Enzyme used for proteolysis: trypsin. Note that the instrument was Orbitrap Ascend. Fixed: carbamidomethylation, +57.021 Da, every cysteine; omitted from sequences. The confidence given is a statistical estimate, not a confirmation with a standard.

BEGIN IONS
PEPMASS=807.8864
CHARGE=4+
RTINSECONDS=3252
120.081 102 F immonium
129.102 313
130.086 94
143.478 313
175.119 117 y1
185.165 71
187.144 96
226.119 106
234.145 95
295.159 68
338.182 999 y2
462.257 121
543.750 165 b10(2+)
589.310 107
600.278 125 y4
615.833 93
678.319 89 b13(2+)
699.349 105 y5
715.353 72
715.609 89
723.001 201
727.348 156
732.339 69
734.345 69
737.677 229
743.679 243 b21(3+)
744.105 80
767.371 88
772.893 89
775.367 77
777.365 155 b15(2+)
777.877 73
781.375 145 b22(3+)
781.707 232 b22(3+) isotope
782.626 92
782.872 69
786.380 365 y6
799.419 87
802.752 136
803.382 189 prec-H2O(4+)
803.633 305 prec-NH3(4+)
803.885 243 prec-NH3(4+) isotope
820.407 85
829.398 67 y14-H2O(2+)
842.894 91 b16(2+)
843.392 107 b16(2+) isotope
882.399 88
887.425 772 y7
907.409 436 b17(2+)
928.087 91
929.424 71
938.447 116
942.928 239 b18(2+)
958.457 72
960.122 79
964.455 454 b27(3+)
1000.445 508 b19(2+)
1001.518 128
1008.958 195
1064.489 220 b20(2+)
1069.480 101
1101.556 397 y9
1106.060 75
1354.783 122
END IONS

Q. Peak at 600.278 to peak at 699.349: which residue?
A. gap=99.071; residue=valine (V); residue mass=99.068

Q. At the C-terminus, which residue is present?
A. R, arginine.

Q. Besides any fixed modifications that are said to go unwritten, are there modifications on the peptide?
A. Negative.

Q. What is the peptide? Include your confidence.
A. AADDRNETGRPATPTMEADKTLTSVFDYR
Confidence: near certain, 99%